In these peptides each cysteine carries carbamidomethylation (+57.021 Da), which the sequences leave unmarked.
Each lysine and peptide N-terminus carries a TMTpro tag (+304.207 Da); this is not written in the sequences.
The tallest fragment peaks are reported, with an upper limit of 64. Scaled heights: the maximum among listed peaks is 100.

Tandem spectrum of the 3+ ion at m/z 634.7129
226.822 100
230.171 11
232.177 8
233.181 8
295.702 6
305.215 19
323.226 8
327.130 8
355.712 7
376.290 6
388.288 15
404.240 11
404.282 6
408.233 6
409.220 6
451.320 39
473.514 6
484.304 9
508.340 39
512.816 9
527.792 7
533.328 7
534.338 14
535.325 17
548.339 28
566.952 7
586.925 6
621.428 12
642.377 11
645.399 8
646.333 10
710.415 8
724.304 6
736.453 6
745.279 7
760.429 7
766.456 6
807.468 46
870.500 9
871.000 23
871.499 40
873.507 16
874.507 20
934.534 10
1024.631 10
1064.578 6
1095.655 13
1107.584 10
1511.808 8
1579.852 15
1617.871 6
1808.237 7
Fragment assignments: {"whole tag": 305.215, "y3^2+": 355.712, "y4^2+": 404.240, "y1": 451.320, "b3^2+": 484.304, "y2": 508.340, "b4^2+": 512.816, "b5^2+": 548.339, "y3": 710.415, "y4": 807.468, "b4": 1024.631, "y7": 1064.578, "b5": 1095.655}
Sequence: KTEGAPW(+15.99)GK
How sure: fairly high
PTMs: oxidation on W7
Elemental formula: C68[13C]21H143N15[15N]6O23
Calculated monoisotopic mass: 1901.1192 Da
Precursor error: -1.2 ppm
Matched intensity: 33%
Protein match: ABC-type Dipeptide transport protein, periplasmic (dppA, Q6MQU9)
Species: Bdellovibrio bacteriovorus
Stretches of unproven order: K1-T2

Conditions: Proteolytic enzyme: trypsin. Which instrument? Orbitrap Fusion Lumos.